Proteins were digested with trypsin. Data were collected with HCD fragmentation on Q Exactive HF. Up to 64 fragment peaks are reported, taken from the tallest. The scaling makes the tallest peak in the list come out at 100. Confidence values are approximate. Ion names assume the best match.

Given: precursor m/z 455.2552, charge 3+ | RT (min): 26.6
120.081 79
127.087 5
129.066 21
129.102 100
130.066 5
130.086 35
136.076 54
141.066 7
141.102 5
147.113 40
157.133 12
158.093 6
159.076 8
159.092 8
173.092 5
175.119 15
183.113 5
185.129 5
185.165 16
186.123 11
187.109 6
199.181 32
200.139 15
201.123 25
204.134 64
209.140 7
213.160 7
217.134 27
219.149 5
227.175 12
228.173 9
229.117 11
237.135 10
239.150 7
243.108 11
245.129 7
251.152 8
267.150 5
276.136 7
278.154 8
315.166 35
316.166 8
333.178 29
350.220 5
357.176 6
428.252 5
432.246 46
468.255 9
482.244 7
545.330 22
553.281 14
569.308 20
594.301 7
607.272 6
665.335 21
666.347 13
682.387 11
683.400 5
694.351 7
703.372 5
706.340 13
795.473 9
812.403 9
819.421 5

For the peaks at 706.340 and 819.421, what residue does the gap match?
Observed 113.081, residue mass 113.084, matched to leucine or isoleucine (L/I).

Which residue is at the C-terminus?
Lysine [K].

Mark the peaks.
147.113 → y1
204.134 → y2
333.178 → y3
432.246 → y4
545.330 → y5
228.173 → b2
428.252 → b4
706.340 → b6
819.421 → b7
129.102 → y1-H2O
130.086 → y1-NH3
186.123 → y2-H2O
187.109 → y2-NH3
315.166 → y3-H2O
136.076 → imm Y

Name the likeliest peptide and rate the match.
- VKEAYDLLVEGK [0.99]

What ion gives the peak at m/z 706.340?
Peak m/z 706.340 -> b6: the first 6 residues (VKEAYD), charge 1+.